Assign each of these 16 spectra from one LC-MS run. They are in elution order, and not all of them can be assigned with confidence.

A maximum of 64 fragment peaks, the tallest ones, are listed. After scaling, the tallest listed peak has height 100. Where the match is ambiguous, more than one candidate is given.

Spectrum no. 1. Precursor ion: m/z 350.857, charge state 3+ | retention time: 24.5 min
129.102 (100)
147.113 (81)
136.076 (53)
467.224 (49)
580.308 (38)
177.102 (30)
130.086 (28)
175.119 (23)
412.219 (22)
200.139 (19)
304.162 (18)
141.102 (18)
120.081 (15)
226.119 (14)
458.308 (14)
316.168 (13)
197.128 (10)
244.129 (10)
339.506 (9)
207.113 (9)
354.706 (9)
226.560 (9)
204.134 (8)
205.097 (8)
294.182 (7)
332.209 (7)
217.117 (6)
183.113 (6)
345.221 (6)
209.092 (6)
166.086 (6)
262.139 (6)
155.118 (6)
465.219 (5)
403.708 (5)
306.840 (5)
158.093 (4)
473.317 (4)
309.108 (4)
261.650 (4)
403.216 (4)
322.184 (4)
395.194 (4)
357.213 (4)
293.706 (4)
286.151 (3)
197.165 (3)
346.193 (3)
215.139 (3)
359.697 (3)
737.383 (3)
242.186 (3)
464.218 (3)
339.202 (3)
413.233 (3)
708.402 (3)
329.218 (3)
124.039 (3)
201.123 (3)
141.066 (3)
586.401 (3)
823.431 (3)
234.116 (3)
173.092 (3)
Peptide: NIDKIYER - very high
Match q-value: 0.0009
What each peak is:
m/z 175.119: y1
m/z 304.162: y2
m/z 467.224: y3
m/z 234.116: y3 2+
m/z 580.308: y4
m/z 708.402: y5
m/z 354.706: y5 2+
m/z 823.431: y6
m/z 412.219: y6 2+
m/z 158.093: y1-NH3
m/z 286.151: y2-H2O
m/z 346.193: y5-NH3 2+
m/z 403.216: y6-H2O 2+
m/z 403.708: y6-NH3 2+
m/z 200.139: a2
m/z 357.213: int IDK
m/z 136.076: immonium Y

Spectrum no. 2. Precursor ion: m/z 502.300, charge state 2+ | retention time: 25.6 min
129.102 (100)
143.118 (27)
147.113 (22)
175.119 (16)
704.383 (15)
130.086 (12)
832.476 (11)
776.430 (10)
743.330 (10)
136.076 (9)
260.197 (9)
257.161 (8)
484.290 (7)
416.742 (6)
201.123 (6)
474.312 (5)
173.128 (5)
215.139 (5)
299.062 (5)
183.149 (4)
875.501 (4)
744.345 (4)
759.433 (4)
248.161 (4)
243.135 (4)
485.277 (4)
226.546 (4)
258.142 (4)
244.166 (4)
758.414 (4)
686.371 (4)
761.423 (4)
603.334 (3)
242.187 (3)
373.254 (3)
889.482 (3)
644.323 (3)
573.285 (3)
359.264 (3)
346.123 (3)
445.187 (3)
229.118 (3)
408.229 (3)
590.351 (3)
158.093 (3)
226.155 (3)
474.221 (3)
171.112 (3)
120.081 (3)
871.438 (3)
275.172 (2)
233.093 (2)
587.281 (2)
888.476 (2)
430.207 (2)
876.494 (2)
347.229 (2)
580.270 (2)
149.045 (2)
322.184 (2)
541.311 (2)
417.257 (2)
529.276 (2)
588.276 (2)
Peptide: KVWSGVVTK - high
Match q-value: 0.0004
What each peak is:
m/z 147.113: y1
m/z 248.161: y2
m/z 347.229: y3
m/z 590.351: y6
m/z 776.430: y7
m/z 875.501: y8
m/z 129.102: y1-H2O
m/z 130.086: y1-NH3
m/z 215.139: y4-NH3 2+
m/z 758.414: y7-H2O
Probably co-isolated: GIKTEDVLK (2+), giving b2 171.112, y2 260.197, y3 359.264, y5 603.334, b6 644.323, y6 704.383, y7 832.476

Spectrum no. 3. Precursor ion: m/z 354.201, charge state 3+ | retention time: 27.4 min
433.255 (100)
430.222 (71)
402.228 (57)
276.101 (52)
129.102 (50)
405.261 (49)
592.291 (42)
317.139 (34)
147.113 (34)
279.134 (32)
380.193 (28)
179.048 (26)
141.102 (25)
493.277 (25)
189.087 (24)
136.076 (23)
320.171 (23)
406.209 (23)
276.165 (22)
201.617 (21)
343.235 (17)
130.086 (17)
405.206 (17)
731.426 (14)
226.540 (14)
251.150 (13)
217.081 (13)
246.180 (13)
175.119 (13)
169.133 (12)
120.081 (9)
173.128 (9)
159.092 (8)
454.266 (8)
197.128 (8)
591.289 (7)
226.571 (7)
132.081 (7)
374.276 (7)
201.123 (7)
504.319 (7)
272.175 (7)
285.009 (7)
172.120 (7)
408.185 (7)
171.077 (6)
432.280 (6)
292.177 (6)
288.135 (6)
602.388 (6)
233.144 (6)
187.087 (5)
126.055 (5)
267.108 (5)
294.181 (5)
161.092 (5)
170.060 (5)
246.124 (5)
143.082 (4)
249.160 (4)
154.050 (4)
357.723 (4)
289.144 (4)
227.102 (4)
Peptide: LSEEDIKVK - high
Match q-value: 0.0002
What each peak is:
m/z 147.113: y1
m/z 246.180: y2
m/z 374.276: y3
m/z 602.388: y5
m/z 731.426: y6
m/z 201.123: b2
m/z 129.102: y1-H2O
m/z 130.086: y1-NH3
m/z 173.128: a2

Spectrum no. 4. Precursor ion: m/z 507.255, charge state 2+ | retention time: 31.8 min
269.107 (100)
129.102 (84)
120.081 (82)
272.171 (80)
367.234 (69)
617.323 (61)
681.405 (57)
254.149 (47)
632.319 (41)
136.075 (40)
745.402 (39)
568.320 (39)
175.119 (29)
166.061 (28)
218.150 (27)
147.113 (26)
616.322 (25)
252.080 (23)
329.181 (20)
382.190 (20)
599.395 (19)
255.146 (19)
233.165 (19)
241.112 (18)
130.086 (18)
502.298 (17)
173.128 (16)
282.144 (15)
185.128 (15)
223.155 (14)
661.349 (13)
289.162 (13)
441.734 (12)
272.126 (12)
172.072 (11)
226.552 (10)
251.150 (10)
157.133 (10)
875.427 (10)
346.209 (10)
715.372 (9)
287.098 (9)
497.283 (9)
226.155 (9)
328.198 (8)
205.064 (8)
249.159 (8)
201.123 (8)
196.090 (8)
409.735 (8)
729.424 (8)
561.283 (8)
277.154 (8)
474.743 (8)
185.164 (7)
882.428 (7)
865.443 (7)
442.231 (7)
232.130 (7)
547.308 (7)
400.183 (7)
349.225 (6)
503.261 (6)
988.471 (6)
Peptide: HLMDELQK - moderate
What each peak is:
m/z 147.113: y1
m/z 632.319: y5
m/z 251.150: b2
m/z 382.190: b3
m/z 129.102: y1-H2O
m/z 130.086: y1-NH3
m/z 223.155: a2

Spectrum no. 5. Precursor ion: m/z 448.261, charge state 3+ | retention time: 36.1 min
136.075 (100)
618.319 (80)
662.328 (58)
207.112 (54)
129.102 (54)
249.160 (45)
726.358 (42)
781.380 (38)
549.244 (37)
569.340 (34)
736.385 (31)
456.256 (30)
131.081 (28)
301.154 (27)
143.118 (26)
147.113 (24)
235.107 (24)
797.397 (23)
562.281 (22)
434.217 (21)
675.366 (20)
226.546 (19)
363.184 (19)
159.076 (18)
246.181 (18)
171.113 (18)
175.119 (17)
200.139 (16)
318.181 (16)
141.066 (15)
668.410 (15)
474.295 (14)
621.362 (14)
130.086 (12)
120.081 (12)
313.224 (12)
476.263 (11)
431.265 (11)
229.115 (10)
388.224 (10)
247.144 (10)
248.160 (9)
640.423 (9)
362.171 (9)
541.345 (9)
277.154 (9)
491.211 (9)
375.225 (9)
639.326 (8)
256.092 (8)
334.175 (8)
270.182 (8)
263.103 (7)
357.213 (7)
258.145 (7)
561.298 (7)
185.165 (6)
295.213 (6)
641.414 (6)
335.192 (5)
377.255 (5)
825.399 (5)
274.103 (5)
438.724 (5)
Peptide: RIGEIVIAQSEK - high
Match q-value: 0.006
What each peak is:
m/z 147.113: y1
m/z 363.184: y3
m/z 562.281: y5
m/z 675.366: y6
m/z 456.256: b4
m/z 569.340: b5
m/z 668.410: b6
m/z 129.102: y1-H2O
m/z 130.086: y1-NH3
m/z 258.145: y2-H2O
m/z 541.345: a5
Probably co-isolated: VASYIGMR (2+), giving b2 171.113, y1 175.119, y4 476.263, y5 639.326, y6 726.358, y7 797.397

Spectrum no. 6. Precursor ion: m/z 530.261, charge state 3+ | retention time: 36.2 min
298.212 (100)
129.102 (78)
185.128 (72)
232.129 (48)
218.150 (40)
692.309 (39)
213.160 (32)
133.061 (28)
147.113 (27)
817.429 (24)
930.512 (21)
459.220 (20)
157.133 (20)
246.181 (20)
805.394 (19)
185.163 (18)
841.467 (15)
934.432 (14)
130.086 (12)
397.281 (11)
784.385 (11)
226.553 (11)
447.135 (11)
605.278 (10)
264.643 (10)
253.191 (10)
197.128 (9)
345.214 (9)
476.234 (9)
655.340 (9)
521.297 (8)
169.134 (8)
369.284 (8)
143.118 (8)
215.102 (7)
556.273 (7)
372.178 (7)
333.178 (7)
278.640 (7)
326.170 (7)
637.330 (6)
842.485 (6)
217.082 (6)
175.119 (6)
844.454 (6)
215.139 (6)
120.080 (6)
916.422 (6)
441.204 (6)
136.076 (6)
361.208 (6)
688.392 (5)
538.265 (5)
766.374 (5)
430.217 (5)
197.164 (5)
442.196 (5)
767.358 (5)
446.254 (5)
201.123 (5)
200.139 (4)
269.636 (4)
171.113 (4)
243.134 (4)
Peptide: DKNTPVELSEDDVK - very high
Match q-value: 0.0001
What each peak is:
m/z 147.113: y1
m/z 246.181: y2
m/z 361.208: y3
m/z 476.234: y4
m/z 605.278: y5
m/z 692.309: y6
m/z 805.394: y7
m/z 934.432: y8
m/z 459.220: b4
m/z 556.273: b5
m/z 278.640: b5 2+
m/z 655.340: b6
m/z 784.385: b7
m/z 129.102: y1-H2O
m/z 130.086: y1-NH3
m/z 916.422: y8-H2O
m/z 442.196: b4-NH3
m/z 538.265: b5-H2O
m/z 269.636: b5-H2O 2+
m/z 637.330: b6-H2O
m/z 766.374: b7-H2O
m/z 767.358: b7-NH3
m/z 326.170: int PVE
m/z 447.135: int SEDD
Probably co-isolated: KLEEILDAK (2+), giving y2 218.150, y3 333.178, y6 688.392, y7 817.429, b7 841.467, y8 930.512

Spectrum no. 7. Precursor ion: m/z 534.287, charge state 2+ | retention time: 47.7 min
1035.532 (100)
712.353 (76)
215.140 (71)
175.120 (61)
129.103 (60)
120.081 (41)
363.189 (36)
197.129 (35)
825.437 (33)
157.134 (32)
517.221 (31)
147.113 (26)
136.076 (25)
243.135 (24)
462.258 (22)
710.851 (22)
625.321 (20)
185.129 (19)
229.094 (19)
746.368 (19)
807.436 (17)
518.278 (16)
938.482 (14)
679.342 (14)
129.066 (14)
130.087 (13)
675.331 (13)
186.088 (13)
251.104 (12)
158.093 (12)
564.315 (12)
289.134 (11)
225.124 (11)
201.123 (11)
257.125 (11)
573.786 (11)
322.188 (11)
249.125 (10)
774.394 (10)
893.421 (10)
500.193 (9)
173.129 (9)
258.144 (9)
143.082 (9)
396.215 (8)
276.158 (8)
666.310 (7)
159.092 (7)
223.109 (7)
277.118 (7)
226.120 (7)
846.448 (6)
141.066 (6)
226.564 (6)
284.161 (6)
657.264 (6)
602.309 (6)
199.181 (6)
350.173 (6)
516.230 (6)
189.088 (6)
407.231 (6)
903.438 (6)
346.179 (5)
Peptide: ELISYVSEK - very high
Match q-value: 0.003
What each peak is:
m/z 147.113: y1
m/z 276.158: y2
m/z 363.189: y3
m/z 462.258: y4
m/z 625.321: y5
m/z 712.353: y6
m/z 825.437: y7
m/z 243.135: b2
m/z 129.103: y1-H2O
m/z 130.087: y1-NH3
m/z 258.144: y2-H2O
m/z 225.124: b2-H2O
m/z 215.140: a2
m/z 350.173: int SYV
m/z 136.076: immonium Y

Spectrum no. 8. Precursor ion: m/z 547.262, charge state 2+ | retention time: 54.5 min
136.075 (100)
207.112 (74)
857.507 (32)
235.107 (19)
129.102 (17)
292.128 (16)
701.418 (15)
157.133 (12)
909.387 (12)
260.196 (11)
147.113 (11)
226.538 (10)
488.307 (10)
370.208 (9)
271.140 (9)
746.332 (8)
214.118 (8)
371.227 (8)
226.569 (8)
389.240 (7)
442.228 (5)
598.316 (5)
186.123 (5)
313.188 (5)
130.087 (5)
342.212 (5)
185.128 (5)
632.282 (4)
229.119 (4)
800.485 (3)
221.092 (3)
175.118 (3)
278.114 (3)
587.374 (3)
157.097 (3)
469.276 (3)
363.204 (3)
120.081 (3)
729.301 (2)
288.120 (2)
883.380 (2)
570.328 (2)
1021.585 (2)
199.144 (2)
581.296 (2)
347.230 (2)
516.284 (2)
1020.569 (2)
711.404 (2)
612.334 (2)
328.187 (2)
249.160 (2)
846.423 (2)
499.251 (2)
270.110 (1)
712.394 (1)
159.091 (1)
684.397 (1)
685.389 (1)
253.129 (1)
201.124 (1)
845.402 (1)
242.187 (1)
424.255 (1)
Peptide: ALYNYMYR - high
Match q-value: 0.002
What each peak is:
m/z 175.118: y1
m/z 632.282: y4
m/z 746.332: y5
m/z 909.387: y6
m/z 185.128: b2
m/z 729.301: y5-NH3
m/z 157.133: a2
m/z 136.075: immonium Y
Probably co-isolated: AYGVNVVEIK (2+), giving y1 147.113, b2 235.107, y2 260.196, b3 292.128, y3 389.240, y4 488.307, y5 587.374, y6 701.418, y7 800.485, y8 857.507, y9 1020.569

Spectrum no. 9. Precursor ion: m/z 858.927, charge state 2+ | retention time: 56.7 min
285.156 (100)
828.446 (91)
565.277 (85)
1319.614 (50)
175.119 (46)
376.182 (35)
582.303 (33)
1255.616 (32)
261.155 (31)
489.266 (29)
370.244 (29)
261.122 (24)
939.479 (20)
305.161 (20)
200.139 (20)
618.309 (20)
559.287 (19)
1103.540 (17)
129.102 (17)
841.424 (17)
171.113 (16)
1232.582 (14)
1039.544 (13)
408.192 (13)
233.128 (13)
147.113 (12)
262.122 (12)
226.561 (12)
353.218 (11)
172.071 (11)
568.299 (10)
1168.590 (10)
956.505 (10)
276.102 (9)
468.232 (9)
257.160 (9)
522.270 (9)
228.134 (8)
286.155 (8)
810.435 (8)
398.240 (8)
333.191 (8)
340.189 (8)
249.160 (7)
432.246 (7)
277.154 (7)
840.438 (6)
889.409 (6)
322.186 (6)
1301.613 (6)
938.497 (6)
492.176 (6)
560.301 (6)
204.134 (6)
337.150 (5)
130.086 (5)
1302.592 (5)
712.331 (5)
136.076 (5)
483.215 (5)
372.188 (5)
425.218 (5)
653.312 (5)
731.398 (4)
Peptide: IGNISEM[Oxidation]QPLEIDGGK - very high
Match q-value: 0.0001
What each peak is:
m/z 147.113: y1
m/z 204.134: y2
m/z 261.155: y3
m/z 376.182: y4
m/z 489.266: y5
m/z 618.309: y6
m/z 731.398: y7
m/z 828.446: y8
m/z 956.505: y9
m/z 1103.540: y10
m/z 1232.582: y11
m/z 1319.614: y12
m/z 171.113: b2
m/z 285.156: b3
m/z 398.240: b4
m/z 889.409: b8
m/z 129.102: y1-H2O
m/z 130.086: y1-NH3
m/z 810.435: y8-H2O
m/z 938.497: y9-H2O
m/z 939.479: y9-NH3
m/z 1039.544: y10-CH4SO
m/z 1168.590: y11-CH4SO
m/z 1255.616: y12-CH4SO
m/z 1301.613: y12-H2O
m/z 1302.592: y12-NH3
m/z 257.160: a3
m/z 370.244: a4
m/z 172.071: int GN
m/z 200.139: int NI-CO
m/z 228.134: int NI
m/z 276.102: int M[Oxidation]Q
m/z 340.189: int PLE
m/z 372.188: int GNIS
m/z 492.176: int SEM[Oxidation]Q
m/z 568.299: int PLEID

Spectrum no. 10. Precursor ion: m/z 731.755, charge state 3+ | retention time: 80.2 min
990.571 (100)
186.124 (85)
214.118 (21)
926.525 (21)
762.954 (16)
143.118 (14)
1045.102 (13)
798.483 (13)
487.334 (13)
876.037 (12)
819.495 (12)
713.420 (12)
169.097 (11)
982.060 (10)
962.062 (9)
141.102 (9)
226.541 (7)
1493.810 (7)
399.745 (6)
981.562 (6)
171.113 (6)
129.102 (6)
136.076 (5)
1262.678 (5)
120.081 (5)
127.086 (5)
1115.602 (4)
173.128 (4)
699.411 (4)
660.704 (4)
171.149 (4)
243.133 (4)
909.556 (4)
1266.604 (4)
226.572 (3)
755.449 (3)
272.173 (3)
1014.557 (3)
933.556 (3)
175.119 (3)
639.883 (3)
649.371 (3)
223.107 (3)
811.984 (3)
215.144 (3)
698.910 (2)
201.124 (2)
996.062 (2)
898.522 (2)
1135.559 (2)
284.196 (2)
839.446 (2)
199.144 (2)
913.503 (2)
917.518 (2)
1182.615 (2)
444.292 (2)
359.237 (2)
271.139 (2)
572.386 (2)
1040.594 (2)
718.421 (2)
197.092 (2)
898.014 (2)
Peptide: NVGGDLLVFVNRPIPDALRK - very high
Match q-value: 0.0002
What each peak is:
m/z 487.334: y4
m/z 699.411: y6
m/z 909.556: y8
m/z 639.883: y11 2+
m/z 713.420: y12 2+
m/z 762.954: y13 2+
m/z 819.495: y14 2+
m/z 876.037: y15 2+
m/z 933.556: y16 2+
m/z 962.062: y17 2+
m/z 990.571: y18 2+
m/z 214.118: b2
m/z 271.139: b3
m/z 1014.557: b10
m/z 129.102: y1-H2O
m/z 981.562: y18-H2O 2+
m/z 982.060: y18-NH3 2+
m/z 197.092: b2-NH3
m/z 186.124: a2
m/z 120.081: immonium F

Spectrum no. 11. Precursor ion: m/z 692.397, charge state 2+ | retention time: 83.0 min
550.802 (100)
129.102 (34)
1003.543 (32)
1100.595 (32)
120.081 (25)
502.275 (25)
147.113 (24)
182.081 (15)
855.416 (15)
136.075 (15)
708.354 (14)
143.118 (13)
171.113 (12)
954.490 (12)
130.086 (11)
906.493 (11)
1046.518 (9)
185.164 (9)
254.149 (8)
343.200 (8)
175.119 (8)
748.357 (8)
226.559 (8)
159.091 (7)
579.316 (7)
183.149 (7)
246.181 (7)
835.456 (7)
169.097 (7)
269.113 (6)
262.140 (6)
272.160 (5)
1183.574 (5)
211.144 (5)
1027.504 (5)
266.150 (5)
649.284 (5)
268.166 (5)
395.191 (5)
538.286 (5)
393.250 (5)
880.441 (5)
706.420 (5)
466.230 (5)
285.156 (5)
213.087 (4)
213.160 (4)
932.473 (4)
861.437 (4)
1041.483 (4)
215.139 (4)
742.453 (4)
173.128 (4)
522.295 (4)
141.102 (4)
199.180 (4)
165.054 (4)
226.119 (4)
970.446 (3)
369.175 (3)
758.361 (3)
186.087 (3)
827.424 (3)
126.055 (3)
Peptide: LGIPPAEAIEFVK - very high
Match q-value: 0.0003
What each peak is:
m/z 147.113: y1
m/z 246.181: y2
m/z 393.250: y3
m/z 522.295: y4
m/z 835.456: y7
m/z 906.493: y8
m/z 1003.543: y9
m/z 502.275: y9 2+
m/z 1100.595: y10
m/z 550.802: y10 2+
m/z 171.113: b2
m/z 129.102: y1-H2O
m/z 130.086: y1-NH3
m/z 143.118: a2
m/z 141.102: int PA-CO
m/z 169.097: int PA
m/z 183.149: int IP-CO
m/z 211.144: int IP
m/z 266.150: int PPA
m/z 268.166: int GIP
m/z 369.175: int PAEA
m/z 395.191: int PPAE
m/z 466.230: int PPAEA
m/z 579.316: int PPAEAI
m/z 120.081: immonium F

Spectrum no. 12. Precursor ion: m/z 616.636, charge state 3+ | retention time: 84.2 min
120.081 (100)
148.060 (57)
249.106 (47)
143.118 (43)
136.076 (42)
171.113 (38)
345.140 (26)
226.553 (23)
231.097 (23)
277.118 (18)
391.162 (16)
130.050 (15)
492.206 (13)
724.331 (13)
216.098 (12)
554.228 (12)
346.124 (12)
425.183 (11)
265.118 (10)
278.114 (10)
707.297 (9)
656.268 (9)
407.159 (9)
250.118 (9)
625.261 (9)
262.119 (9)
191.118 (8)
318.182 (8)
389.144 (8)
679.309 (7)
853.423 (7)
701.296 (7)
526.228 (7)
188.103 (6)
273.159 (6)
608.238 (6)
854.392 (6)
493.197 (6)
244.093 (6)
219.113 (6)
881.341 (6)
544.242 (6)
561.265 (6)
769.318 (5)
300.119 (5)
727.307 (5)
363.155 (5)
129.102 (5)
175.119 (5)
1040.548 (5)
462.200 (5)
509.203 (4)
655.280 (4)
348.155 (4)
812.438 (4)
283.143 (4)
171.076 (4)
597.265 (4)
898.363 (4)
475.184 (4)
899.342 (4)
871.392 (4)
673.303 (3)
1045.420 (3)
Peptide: YEEWTVDLFKQYAR - high
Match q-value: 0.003
What each peak is:
m/z 175.119: y1
m/z 812.438: y6
m/z 1040.548: y8
m/z 608.238: b4
m/z 265.118: a2
m/z 120.081: immonium F
m/z 136.076: immonium Y

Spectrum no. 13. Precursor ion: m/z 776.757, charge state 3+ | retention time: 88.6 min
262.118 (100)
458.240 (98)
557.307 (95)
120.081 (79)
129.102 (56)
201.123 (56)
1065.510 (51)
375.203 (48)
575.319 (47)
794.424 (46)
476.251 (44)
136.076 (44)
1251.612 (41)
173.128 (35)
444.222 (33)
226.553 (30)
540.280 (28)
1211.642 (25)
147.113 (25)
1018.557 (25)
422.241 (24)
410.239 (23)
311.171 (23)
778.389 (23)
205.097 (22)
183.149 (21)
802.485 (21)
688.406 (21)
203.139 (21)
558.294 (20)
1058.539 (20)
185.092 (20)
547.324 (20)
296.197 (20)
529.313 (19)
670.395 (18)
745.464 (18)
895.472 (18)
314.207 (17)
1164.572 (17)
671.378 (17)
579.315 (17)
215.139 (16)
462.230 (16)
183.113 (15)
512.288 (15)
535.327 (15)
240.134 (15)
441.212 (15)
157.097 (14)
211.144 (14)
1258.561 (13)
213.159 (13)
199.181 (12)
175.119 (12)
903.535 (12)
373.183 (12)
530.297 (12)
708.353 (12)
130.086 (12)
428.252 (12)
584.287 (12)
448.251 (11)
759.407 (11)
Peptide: VTGITIHFVDAGVDTGPIIFQK - high
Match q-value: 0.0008
What each peak is:
m/z 147.113: y1
m/z 422.241: y3
m/z 535.327: y4
m/z 745.464: y6
m/z 802.485: y7
m/z 903.535: y8
m/z 1018.557: y9
m/z 201.123: b2
m/z 1211.642: b12
m/z 129.102: y1-H2O
m/z 130.086: y1-NH3
m/z 579.315: y11-NH3 2+
m/z 183.113: b2-H2O
m/z 240.134: b3-H2O
m/z 173.128: a2
m/z 120.081: immonium F

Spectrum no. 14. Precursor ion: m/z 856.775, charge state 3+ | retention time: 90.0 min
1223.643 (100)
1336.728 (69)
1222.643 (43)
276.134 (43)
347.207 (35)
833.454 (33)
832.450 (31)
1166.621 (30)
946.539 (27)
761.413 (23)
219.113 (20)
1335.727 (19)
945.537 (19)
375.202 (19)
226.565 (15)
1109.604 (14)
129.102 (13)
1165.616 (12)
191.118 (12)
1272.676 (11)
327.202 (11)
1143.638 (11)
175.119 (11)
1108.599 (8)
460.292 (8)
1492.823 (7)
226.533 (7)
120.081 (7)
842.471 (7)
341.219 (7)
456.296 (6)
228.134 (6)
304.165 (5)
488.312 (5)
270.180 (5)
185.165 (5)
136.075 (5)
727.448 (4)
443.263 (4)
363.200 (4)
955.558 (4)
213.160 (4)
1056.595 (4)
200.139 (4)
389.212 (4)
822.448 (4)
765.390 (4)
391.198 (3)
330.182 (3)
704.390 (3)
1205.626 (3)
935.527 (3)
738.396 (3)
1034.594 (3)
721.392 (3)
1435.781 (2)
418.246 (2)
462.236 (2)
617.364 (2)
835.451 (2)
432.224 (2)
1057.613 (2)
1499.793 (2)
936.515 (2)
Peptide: RWEEYKLDDAEVVITAFGTVAR - low
What each peak is:
m/z 175.119: y1
m/z 721.392: y7
m/z 822.448: y8
m/z 935.527: y9
m/z 1034.594: y10
m/z 120.081: immonium F
m/z 136.075: immonium Y
Probably co-isolated: AFGVLGGYIAGSETLVR (2+), giving b2 219.113, b3 276.134, b4 375.202, y5 617.364, y6 704.390, y7 761.413, b8 765.390, y8 832.450, y9 945.537, y10 1108.599, y11 1165.616, y12 1222.643, y13 1335.727

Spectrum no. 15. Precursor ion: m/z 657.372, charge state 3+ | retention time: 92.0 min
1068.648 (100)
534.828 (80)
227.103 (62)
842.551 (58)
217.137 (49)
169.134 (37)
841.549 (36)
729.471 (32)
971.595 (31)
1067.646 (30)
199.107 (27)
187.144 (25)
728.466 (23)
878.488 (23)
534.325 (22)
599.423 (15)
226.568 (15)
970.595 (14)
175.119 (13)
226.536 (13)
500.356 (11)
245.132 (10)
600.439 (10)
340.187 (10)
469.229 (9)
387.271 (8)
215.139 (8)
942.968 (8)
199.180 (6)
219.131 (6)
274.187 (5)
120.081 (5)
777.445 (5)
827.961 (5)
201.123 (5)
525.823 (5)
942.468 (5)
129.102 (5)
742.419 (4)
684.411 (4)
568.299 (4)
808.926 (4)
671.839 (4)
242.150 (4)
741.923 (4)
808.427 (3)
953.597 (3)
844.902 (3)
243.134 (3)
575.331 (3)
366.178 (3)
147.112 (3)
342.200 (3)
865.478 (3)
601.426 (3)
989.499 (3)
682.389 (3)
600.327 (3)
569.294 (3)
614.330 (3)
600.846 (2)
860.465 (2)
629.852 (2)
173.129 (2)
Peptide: TITTADQILQEVVNLRR - high
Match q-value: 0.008
What each peak is:
m/z 175.119: y1
m/z 684.411: y11 2+
m/z 741.923: y12 2+
m/z 777.445: y13 2+
m/z 827.961: y14 2+
m/z 878.488: y15 2+
m/z 215.139: b2
m/z 187.144: a2
m/z 742.419: y12 2+ M+1
Probably co-isolated: IMPEIEVLIVR (2+), giving b2 245.132, y2 274.187, y3 387.271, y4 500.356, y5 599.423, y6 728.466, y7 841.549, y8 970.595, y9 1067.646

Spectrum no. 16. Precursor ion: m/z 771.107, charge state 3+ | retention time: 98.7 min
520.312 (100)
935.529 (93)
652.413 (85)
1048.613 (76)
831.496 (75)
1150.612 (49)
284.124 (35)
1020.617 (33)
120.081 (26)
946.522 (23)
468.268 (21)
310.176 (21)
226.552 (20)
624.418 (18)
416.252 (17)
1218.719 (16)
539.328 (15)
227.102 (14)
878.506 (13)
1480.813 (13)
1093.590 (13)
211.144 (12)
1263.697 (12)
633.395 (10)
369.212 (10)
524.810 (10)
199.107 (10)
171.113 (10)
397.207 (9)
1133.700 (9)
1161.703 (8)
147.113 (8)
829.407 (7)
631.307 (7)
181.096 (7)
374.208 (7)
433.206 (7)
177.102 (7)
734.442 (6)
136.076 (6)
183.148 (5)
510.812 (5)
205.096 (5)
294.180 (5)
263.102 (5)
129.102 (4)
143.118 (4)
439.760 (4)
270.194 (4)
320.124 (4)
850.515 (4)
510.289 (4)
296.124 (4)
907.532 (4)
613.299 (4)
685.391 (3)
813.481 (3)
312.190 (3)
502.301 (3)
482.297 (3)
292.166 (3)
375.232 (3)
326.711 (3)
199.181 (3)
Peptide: RIPTALPEGLLGFDPTLPLYK - very high
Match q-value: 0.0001
What each peak is:
m/z 147.113: y1
m/z 310.176: y2
m/z 520.312: y4
m/z 633.395: y5
m/z 734.442: y6
m/z 831.496: y7
m/z 416.252: y7 2+
m/z 946.522: y8
m/z 1093.590: y9
m/z 1150.612: y10
m/z 1263.697: y11
m/z 270.194: b2
m/z 539.328: b5
m/z 652.413: b6
m/z 326.711: b6 2+
m/z 375.232: b7 2+
m/z 878.506: b8
m/z 439.760: b8 2+
m/z 935.529: b9
m/z 468.268: b9 2+
m/z 1048.613: b10
m/z 524.810: b10 2+
m/z 1161.703: b11
m/z 1218.719: b12
m/z 1480.813: b14
m/z 129.102: y1-H2O
m/z 292.166: y2-H2O
m/z 502.301: y4-H2O
m/z 813.481: y7-H2O
m/z 624.418: a6
m/z 850.515: a8
m/z 907.532: a9
m/z 1020.617: a10
m/z 1133.700: a11
m/z 143.118: int GL-CO
m/z 171.113: int GL
m/z 177.102: int GF-CO
m/z 181.096: int PT-H2O
m/z 183.148: int IP-CO
m/z 199.107: int PT
m/z 205.096: int GF
m/z 211.144: int IP
m/z 227.102: int PE
m/z 263.102: int FD
m/z 284.124: int PEG
m/z 294.180: int IPT-H2O
m/z 312.190: int IPT
m/z 320.124: int GFD
m/z 374.208: int PLY
m/z 397.207: int LPEG
m/z 433.206: int LGFD
m/z 510.289: int PEGLL
m/z 685.391: int PTLPLY
m/z 120.081: immonium F
m/z 136.076: immonium Y

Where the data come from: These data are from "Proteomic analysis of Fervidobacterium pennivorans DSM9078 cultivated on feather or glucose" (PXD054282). In terms of species, the sample is from Fervidobacterium pennivorans DSM 9078. Sample conditions: strain: DSM 9078; genome: CP003260. Digestion enzyme: trypsin. Instrument of acquisition: Orbitrap Exploris 480.